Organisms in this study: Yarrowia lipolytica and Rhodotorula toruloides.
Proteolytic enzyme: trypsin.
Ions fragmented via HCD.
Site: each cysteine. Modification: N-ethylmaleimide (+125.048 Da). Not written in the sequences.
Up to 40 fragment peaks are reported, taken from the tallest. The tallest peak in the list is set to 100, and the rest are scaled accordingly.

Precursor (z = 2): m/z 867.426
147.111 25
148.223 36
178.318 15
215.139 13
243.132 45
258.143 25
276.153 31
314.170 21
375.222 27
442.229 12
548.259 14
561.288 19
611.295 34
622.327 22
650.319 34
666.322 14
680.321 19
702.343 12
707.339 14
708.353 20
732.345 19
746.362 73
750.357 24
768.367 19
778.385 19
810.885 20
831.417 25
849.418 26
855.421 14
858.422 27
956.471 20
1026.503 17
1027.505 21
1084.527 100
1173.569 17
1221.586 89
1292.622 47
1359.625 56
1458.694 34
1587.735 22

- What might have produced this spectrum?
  {"LEAQAHGATFFGEVEK": "99%"}

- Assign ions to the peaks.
  147.111,y_1
276.153,y_2
375.222,y_3
561.288,y_5
708.353,y_6
855.421,y_7
956.471,y_8
1027.505,y_9
1084.527,y_10
1221.586,y_11
611.295,y_11^2
1292.622,y_12
746.362,y_14^2
810.885,y_15^2
243.132,b_2
314.170,b_3
442.229,b_4
650.319,b_6
707.339,b_7
778.385,b_8
1026.503,b_10
1173.569,b_11
1359.625,b_13
680.321,b_13^2
1458.694,b_14
1587.735,b_15
258.143,y_2-18
215.139,a_2
622.327,a_6
858.422,prec-18^2